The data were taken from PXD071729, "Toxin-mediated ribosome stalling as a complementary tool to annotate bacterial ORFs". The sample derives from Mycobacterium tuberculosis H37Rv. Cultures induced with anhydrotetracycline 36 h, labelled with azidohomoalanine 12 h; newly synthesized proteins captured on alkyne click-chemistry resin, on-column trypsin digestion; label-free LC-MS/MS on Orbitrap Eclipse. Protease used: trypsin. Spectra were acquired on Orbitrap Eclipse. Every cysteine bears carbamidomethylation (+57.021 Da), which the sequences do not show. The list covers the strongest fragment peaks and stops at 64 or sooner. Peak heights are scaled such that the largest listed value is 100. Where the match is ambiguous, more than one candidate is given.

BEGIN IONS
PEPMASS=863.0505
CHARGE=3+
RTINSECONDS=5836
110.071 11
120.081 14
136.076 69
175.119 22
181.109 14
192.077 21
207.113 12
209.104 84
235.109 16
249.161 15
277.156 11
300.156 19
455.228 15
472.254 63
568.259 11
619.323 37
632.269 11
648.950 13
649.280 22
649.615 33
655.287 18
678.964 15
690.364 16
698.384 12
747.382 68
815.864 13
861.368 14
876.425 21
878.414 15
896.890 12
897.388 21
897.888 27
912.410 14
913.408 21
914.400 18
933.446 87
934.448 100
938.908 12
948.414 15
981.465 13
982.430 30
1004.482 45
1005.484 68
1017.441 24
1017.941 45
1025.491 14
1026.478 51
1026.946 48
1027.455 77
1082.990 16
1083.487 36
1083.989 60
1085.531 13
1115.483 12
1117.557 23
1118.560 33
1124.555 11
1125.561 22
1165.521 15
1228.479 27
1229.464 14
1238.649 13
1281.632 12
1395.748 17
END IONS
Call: DYSEHFYNGDPLTFAWVNHM[Oxidation]K (60%)
Measured neutral mass: 2586.130 Da
Assigned peaks:
* 136.076 = immonium Y
* 1228.479 = b10
* 120.081 = immonium F
* 110.071 = immonium H
Likely co-fragmented peptide: AHPDAELFVHPECGCATSALYLAGEGAFPAER (4+), giving y1 175.119, b2 209.104, y4 472.254, y5 619.323, y7 747.382, y8 876.425, y9 933.446, y10 1004.482, y11 1117.557